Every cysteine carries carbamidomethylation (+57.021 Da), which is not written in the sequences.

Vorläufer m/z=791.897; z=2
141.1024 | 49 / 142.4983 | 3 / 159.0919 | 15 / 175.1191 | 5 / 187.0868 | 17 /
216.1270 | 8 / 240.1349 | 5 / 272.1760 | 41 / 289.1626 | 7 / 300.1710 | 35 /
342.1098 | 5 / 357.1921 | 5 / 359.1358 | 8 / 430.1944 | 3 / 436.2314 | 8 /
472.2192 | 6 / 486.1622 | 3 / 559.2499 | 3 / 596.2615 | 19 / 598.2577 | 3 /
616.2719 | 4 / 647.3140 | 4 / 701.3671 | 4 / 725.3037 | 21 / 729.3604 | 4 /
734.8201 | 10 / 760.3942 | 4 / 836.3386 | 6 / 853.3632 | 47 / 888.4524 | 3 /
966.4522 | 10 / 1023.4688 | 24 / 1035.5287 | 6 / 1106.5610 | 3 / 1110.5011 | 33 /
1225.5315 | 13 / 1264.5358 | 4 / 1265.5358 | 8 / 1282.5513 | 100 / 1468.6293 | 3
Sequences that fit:
  IAEYAFQLAQESGR (prob. 90%)
Modifications: none; Chemical formula: C70H107N19O23; Cleavages seen: 6 of 13; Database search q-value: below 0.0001; Protein: Isocitrate dehydrogenase [NAD] subunit gamma, mitochondrial (IDH3G, Q58CP0); Neutral mass: 1581.779 Da
Fragment matches:
ion	m/z
y1	175.1191
y6	647.3140
y7	760.3942
y8	888.4524
y9	1035.5287
y10	1106.5610
y5-NH3	559.2499

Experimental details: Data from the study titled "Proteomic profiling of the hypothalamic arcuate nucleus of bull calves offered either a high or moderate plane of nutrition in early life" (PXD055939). The sample was obtained from Bos taurus. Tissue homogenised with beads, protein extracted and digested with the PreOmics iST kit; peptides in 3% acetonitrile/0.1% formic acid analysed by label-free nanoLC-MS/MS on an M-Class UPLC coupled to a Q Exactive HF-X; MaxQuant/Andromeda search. The proteins had been digested by trypsin. Fragmentation was carried out by HCD.